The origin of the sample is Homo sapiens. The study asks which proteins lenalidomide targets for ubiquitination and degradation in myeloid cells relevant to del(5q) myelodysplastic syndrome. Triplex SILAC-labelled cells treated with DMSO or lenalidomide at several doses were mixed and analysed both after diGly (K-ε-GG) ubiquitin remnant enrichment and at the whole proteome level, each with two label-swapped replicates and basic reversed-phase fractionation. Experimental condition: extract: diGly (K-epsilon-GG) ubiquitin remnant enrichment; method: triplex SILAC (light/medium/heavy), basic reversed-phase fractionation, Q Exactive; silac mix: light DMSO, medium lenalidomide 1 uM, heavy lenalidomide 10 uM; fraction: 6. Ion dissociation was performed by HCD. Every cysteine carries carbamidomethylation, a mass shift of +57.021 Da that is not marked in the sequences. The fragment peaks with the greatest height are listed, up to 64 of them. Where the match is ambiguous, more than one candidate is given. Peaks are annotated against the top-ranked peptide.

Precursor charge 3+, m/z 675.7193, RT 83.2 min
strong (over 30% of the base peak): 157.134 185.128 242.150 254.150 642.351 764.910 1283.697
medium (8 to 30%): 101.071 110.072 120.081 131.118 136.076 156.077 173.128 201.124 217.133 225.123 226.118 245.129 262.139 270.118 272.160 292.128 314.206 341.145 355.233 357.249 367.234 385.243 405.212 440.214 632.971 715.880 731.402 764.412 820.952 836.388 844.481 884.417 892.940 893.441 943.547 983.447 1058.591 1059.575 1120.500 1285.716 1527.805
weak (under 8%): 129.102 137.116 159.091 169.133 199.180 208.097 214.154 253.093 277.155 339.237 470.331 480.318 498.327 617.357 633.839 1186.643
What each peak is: 1058.59 (y9), 1186.64 (y10), 1283.70 (y11), 642.35 (y11^2), 715.88 (y12^2), 1527.81 (y13), 764.41 (y13^2), 820.95 (y14^2), 185.13 (b2), 272.16 (b3), 385.24 (b4), 498.33 (b5), 633.84 (y11-NH3^2), 254.15 (b3-H2O), 367.23 (b4-H2O), 480.32 (b5-H2O), 157.13 (a2), 120.08 (F immonium), 764.91 (y13^2 13C)
Putative IDs:
#1 LASLLPFPQDVIN[Deamidated]KLDKL, probable, 85%
Calculated mass: 2024.1558 Da
Precursor mass error: -9.7 ppm
Intensity explained: 46%
Protein: Aryl hydrocarbon receptor (AHR, P35869)
Protein positions: 50-67